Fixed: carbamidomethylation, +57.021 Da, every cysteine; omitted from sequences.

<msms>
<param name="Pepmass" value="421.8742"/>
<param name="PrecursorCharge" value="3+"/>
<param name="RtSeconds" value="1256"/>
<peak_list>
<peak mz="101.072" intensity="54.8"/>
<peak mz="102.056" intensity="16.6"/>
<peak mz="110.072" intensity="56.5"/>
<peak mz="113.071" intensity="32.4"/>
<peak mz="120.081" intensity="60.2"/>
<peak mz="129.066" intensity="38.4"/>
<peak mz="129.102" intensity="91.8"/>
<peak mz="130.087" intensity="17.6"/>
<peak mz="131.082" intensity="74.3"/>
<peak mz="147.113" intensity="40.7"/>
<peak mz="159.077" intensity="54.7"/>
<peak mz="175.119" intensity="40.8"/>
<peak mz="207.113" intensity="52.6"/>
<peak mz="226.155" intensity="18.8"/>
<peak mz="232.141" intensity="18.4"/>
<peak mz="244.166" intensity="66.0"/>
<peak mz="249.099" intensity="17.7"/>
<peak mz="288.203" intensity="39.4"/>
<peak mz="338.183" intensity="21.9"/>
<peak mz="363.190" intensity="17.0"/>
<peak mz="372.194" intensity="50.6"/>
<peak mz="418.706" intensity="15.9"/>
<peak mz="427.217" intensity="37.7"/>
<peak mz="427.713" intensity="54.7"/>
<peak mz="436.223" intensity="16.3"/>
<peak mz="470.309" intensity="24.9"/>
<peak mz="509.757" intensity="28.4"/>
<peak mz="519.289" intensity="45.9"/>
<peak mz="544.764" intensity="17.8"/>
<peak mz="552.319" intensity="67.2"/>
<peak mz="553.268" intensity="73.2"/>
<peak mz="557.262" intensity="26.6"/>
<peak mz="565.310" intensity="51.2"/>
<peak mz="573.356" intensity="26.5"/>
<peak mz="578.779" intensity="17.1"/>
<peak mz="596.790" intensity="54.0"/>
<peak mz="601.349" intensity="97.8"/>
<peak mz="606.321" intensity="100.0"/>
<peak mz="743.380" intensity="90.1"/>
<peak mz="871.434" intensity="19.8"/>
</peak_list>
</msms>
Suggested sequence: ASSFQHSSSLGR [99%]
Modified residues: none; Calculated mass: 1262.6004 Da; Error: +0.3 ppm; Intensity explained: 55%; Protein: Nitric oxide-associated protein 1 (NOA1, Q8NC60); Species: Homo sapiens; Measured neutral mass: 1262.601 Da; Order taken from the database: S8-L10
Peaks accounted for: [(175.119, "y1"), (232.141, "y2"), (519.289, "y5"), (606.321, "y6"), (743.380, "y7"), (372.194, "y7²⁺"), (871.434, "y8"), (436.223, "y8²⁺"), (509.757, "y9²⁺"), (553.268, "y10²⁺"), (596.790, "y11²⁺"), (159.077, "b2"), (363.190, "y7-H2O²⁺"), (427.217, "y8-H2O²⁺"), (427.713, "y8-NH3²⁺"), (544.764, "y10-NH3²⁺"), (131.082, "a2"), (101.072, "Q immonium"), (110.072, "H immonium"), (120.081, "F immonium")]

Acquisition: Organism of origin: Homo sapiens. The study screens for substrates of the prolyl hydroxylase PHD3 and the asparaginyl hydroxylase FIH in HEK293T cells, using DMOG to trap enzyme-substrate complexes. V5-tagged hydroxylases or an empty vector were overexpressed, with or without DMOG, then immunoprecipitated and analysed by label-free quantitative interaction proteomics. For these spectra the fragmentation method was HCD.